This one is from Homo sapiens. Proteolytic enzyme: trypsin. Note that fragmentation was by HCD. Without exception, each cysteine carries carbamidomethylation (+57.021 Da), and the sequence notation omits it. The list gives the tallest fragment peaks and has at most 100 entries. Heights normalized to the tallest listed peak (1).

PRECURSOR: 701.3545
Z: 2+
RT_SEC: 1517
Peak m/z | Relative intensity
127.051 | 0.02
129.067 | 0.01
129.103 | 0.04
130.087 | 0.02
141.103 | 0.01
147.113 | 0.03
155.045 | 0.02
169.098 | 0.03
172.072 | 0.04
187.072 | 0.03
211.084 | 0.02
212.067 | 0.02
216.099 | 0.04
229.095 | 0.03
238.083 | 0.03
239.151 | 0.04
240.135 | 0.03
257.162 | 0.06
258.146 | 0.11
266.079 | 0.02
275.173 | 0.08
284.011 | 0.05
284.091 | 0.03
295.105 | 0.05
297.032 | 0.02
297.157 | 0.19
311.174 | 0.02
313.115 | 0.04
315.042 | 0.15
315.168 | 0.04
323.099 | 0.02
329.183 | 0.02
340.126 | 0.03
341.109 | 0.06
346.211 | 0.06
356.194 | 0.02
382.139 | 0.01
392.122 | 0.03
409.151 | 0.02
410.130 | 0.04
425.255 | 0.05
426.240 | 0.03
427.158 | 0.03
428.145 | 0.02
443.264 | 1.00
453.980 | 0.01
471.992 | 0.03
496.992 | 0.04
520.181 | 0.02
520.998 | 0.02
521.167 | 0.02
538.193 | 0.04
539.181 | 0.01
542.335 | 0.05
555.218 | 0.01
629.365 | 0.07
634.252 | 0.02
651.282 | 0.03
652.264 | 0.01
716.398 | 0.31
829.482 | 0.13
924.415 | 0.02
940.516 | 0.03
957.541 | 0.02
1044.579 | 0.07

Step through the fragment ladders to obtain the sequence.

Precursor m/z 701.3545, charge 2+, neutral mass 1400.694 Da.

From a start of water plus a proton (19.018), the y ions read from the C-terminal end:
y1 147.113: +128.095 = K
y2 275.173: +128.060 = Q
y3 346.211: +71.038 = A
y4 443.264: +97.053 = P
y5 542.335: +99.071 = V
y6 629.365: +87.030 = S
y7 716.398: +87.033 = S
y8 829.482: +113.084 = L/I
y9 957.541: +128.059 = Q
y10 1044.579: +87.038 = S
Last y -> MH+ (whole peptide): 357.12 = residues not identified by this step

b series | from N-terminus | start H+ (1.007):
b2 172.072: +171.065 = maybe G + N; order not shown
b3 229.095: +57.023 = G

b 229.095 plus y 1044.579 differs from the neutral mass plus two protons by 129.04 = E

Sequence with mass gaps: <171.065>GESQLSSVPAQK. Leu and Ile weigh the same, so both are written L.

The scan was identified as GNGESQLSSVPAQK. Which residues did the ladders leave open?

Gap 171.065 -> GN (171.064)
The peptide's calculated mass is 1400.690 Da.

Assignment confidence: 99%
Fragment ions: 147.113 (y1) | 275.173 (y2) | 346.211 (y3) | 443.264 (y4) | 542.335 (y5) | 629.365 (y6) | 716.398 (y7) | 829.482 (y8) | 957.541 (y9) | 1044.579 (y10) | 172.072 (b2) | 229.095 (b3) | 129.103 (y1-H2O) | 130.087 (y1-NH3) | 257.162 (y2-H2O) | 258.146 (y2-NH3) | 329.183 (y3-NH3) | 425.255 (y4-H2O) | 426.240 (y4-NH3) | 940.516 (y9-NH3) | 155.045 (b2-NH3) | 211.084 (b3-H2O) | 212.067 (b3-NH3) | 340.126 (b4-H2O) | 341.109 (b4-NH3) | 427.158 (b5-H2O) | 428.145 (b5-NH3) | 555.218 (b6-H2O) | 141.103 (internal-PA-CO) | 169.098 (internal-PA) | 187.072 (internal-GE) | 216.099 (internal-SQ) | 297.157 (internal-PAQ)